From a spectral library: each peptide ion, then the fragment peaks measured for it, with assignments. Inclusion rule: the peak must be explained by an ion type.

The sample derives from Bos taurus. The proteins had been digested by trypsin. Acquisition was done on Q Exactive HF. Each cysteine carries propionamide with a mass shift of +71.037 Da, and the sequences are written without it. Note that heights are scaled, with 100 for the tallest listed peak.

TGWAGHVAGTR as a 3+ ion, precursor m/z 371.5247
110.071=66% immonium H
131.081=56% a2
159.076=64% b2
159.092=100% immonium W
175.119=43% y1
266.124=25% int AGH
320.680=65% y6++
333.188=22% y3
349.190=30% y7++
384.708=68% y8++
404.224=80% y4
469.232=15% y9-NH3++
503.293=92% y5
506.258=24% y10++
697.379=43% y7
768.408=32% y8
Probability: 99%